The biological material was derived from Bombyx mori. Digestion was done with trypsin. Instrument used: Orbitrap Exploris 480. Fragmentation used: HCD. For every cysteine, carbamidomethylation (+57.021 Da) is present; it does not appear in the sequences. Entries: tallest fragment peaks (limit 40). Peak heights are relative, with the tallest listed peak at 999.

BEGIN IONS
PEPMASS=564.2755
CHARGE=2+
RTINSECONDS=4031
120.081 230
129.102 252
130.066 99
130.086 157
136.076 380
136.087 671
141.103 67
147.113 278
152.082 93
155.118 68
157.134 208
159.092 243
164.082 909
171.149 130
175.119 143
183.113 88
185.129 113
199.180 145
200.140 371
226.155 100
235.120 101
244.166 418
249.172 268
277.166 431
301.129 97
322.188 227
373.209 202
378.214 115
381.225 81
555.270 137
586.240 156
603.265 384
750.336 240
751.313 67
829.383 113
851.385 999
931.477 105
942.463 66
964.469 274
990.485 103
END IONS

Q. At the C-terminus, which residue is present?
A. Arginine (R).

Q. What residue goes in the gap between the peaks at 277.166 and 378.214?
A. For a gap of 101.048, the match is threonine (T), with residue mass 101.048.

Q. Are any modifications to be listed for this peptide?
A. Yes. Modification entry: an acetaldehyde adduct on the N-terminus.

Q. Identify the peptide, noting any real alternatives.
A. (+26)-HLTFPGNCR, 0.85; else something unlisted, 0.15

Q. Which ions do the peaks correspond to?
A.
120.08	imm. F
136.09	a(1)
164.08	b(1)
175.12	y(1)
249.17	a(2)
277.17	b(2)
378.21	b(3)
555.27	prec-H2O++
586.24	y(5)-NH3
603.27	y(5)
750.34	y(6)
851.39	y(7)
964.47	y(8)

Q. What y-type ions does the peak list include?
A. y1, y5, y6, y7 and y8.